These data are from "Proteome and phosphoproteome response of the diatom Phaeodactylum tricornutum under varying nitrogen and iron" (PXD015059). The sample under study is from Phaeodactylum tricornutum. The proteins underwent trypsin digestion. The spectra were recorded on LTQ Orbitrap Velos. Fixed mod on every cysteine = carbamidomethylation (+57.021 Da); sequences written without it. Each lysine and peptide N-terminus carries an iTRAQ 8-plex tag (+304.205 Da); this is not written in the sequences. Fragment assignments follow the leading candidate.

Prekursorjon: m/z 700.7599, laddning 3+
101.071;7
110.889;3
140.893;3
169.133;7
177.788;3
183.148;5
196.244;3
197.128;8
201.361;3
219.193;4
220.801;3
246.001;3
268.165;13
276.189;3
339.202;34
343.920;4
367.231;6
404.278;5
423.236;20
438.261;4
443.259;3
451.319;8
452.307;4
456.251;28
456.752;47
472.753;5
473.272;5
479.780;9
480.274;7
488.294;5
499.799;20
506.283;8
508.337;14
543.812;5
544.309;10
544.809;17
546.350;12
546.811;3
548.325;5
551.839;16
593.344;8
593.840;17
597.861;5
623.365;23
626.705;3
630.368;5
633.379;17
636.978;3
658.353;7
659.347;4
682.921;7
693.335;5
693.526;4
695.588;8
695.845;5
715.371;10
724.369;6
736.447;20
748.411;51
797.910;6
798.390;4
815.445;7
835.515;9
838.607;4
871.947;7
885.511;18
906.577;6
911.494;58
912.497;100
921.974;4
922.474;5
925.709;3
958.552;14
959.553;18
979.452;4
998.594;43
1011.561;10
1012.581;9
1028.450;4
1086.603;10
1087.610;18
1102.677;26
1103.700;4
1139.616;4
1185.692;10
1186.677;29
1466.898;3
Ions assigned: 451.319 = y1 +K; 508.337 = y2 +G; 623.365 = y3 +D; 736.447 = y4 +I; 835.515 = y5 +V; 1102.677 = y8 +PVA; 551.839 = y8^2+; 546.350 = b2 +IQ; 885.511 = b6; 998.594 = b7 +I; 101.071 = immonium Q
Best match: IQPGGQIPVAVIDGK, 99%
Elemental formula: C81[13C]14H162N24[15N]2O26
Theoretical neutral mass: 2099.2564 Da
Mass error: +0.7 ppm
Explained intensity: 19%
Cleavages seen: 8 of 14
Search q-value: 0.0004
Protein match: Glutathione S-transferase (PTTT1_LOCUS6685, A0A8J9X3F9)
Residues: 227-241
Taxon: Phaeodactylum tricornutum
Neutral mass: 2099.258 Da
Residues whose order the peaks leave open: I1-Q2, P3-Q6, P8-A10